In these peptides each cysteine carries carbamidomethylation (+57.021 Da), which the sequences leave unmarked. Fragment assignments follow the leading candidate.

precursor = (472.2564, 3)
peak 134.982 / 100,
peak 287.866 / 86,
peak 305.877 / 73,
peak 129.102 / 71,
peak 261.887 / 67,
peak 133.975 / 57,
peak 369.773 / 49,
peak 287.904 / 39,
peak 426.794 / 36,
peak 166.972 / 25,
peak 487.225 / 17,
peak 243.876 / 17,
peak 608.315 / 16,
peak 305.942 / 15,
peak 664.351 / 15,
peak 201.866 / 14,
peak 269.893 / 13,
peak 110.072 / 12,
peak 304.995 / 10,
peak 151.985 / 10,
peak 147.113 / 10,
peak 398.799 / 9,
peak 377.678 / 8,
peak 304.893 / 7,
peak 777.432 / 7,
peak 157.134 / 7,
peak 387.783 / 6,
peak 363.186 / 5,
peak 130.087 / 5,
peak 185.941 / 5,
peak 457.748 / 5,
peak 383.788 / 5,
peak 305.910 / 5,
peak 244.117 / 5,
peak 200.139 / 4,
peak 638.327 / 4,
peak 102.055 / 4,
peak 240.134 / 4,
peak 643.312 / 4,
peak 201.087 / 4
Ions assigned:
y1 +K	147.113
y3 +SE	363.186
y6 +STL	664.351
y7 +L	777.432
y8++ +H	457.748
y11++ +ATE	608.315
b2 +AK	200.139
b6	638.327
y1-H2O	129.102
y1-NH3	130.087
imm. E	102.055
imm. H	110.072
Call: AKATEHLSTLSEK
Est. probability: 0.90
Mods: none; Molecular formula: C60H103N17O22; Theoretical neutral mass: 1413.7464 Da; Error: +0.7 ppm; Bond coverage: 6 of 12; Source protein: Apolipoprotein A-I (APOA1, P02647); Residues: 218-230; Neutral mass: 1413.747 Da; Cleavage: one end was not made by the enzyme

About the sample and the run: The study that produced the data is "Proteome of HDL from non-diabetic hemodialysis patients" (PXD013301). The sample originates from Homo sapiens. Experimental condition: material: HDL from plasma; clinical group: healthy control (potential kidney donor). The peptides come from proteins digested with trypsin. Spectra were acquired on Q Exactive.